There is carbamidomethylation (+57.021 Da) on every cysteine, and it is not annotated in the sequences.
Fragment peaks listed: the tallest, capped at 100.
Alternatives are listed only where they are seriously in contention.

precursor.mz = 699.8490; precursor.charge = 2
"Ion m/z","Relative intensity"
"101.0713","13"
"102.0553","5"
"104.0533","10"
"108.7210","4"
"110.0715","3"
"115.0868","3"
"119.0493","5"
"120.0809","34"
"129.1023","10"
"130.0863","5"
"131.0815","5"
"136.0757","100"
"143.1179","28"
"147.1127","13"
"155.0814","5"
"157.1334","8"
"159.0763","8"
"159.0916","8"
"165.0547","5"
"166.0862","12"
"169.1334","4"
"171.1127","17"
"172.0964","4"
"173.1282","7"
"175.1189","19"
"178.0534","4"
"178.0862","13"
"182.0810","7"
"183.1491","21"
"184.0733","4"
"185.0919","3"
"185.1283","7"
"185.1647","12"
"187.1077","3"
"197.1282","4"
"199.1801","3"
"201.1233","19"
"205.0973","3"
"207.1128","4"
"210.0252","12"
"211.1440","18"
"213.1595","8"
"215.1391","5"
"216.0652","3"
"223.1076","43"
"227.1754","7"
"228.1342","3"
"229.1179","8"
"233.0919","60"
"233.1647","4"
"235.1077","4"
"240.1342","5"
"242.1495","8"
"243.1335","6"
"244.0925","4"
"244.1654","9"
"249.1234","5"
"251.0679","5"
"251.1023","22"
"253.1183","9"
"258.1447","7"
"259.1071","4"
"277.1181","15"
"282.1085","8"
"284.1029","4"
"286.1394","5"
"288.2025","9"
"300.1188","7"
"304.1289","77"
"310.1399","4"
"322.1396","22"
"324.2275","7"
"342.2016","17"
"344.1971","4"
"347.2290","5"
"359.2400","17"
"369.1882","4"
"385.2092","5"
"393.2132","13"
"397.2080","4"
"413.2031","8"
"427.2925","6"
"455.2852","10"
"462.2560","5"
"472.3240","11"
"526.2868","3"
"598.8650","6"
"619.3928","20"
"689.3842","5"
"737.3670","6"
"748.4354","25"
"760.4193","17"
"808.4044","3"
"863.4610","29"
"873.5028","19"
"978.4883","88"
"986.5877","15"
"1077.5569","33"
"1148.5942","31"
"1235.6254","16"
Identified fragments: y(1) +R at 175.1189 | y(2) +L at 288.2025 | y(3) +A at 359.2400 | y(4) +L at 472.3240 | y(5) +F at 619.3928 | y(6) +E at 748.4354 | y(7) +D at 863.4610 | y(8) +D at 978.4883 | y(9) +V at 1077.5569 | y(10) +A at 1148.5942 | y(11) +S at 1235.6254 | b(2) +YS at 251.1023 | b(3) +A at 322.1396 | b(2)-H2O at 233.0919 | b(3)-H2O at 304.1289 | a(2) at 223.1076 | internal SA-CO at 131.0815 | internal AV-CO at 143.1179 | internal LA-CO at 157.1334 | internal SA at 159.0763 | internal AV at 171.1127 | internal LA at 185.1283 | internal SAV-H2O at 240.1342 | internal EF-CO at 249.1234 | internal SAV at 258.1447 | internal EF-H2O at 259.1071 | internal EF at 277.1181 | internal AVD at 286.1394 | imm(E) at 102.0553 | imm(F) at 120.0809 | imm(Y) at 136.0757
Proposed peptides:
1) YSAVDDEFLALR, probability 0.99
Modifications: none; Monoisotopic mass: 1397.6827 Da; Mass error: +0.5 ppm; Observed mass: 1397.683 Da; Stretches of unproven order: none

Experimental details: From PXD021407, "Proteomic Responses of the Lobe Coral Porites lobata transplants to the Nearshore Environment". Taxon: Porites lobata. Sample details: material: coral fragment; extract: host S9 post-mitochondrial protein fraction, tryptic digest. Peptides were produced with trypsin as the protease. Acquisition: HCD on Q Exactive.